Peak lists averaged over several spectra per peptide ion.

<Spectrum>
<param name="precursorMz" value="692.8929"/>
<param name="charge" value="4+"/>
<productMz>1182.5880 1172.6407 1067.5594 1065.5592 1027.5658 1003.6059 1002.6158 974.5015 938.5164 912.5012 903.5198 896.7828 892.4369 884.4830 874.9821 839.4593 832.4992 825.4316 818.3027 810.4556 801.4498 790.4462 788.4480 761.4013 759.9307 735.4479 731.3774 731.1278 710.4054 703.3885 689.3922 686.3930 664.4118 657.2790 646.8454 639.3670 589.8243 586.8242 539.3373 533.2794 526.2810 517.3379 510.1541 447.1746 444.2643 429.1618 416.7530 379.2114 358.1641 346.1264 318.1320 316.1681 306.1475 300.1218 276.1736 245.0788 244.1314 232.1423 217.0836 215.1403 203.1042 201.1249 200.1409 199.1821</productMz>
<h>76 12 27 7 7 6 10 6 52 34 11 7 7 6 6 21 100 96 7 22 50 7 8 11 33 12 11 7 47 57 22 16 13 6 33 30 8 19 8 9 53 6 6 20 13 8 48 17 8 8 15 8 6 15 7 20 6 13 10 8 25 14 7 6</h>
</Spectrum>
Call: AIVFDRHPEIGGLLTFGIPAFKLEK
Estimated confidence: firm
Lower-ranked matches: -
Modifications: none; Monoisotopic mass: 2767.5425 Da; Explained intensity: 41%; Cleavages seen: 13 of 24; Order not fixed by the main ion series: A1-H7, P8-E9, K22-K25
Peaks accounted for: 517.3379 (y4), 664.4118 (y5 +F), 735.4479 (y6 +A), 832.4992 (y7 +P), 416.7530 (y7^2+), 1002.6158 (y9 +GI), 839.4593 (b7), 1065.5592 (b9 +PE), 533.2794 (b9^2+), 589.8243 (b10^2+ +I), 646.8454 (b12^2+ +GG), 703.3885 (b13^2+ +L), 759.9307 (b14^2+ +L), 810.4556 (b15^2+ +T), 912.5012 (b17^2+ +FG), 801.4498 (b15-H2O^2+), 874.9821 (b16-H2O^2+), 306.1475 (int TFG), 316.1681 (int PAF), 444.2643 (int PAFK), 686.3930 (int PAFKLE), 1003.6059 (y9 13C)

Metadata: The material is from Escherichia coli. Fragmentation: HCD.